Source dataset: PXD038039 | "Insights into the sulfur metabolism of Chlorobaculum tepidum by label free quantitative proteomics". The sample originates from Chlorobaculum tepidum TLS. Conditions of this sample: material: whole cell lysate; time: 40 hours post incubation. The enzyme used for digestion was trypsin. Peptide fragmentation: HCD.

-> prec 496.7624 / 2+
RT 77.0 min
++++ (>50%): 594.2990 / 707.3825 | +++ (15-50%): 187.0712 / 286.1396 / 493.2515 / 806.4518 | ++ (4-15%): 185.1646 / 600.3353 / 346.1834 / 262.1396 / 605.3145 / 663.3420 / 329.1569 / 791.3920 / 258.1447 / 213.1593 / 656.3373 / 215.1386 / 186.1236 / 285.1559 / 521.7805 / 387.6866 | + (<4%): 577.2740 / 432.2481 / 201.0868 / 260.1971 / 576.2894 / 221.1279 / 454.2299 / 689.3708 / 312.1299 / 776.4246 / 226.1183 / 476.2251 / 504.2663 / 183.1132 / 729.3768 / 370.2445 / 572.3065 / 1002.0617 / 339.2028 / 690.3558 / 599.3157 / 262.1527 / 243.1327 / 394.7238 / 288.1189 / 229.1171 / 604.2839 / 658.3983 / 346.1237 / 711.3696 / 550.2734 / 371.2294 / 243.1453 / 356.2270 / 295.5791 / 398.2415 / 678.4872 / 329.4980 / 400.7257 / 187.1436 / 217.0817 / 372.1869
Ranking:
#1 GEVITFNGR: secure, 99%
Modifications: none
Formula: C43H69N13O14
Monoisotopic mass: 991.5087 Da
Explained intensity: 70%
Precursor neutral mass: 991.510 Da
Fragment matches: 185.1646 (int(VI-28)) | 187.0712 (b2) | 187.1436 (int(IT-28)) | 213.1593 (int(VI)) | 215.1386 (int(IT)) | 229.1171 (int(EV)) | 258.1447 (a3) | 286.1396 (b3) | 329.1569 (y3-17) | 346.1834 (y3) | 394.7238 (y7-18(2+)) | 476.2251 (y4-17) | 493.2515 (y4) | 576.2894 (y5-18) | 577.2740 (y5-17) | 594.2990 (y5) | 689.3708 (y6-18) | 690.3558 (y6-17) | 707.3825 (y6) | 806.4518 (y7)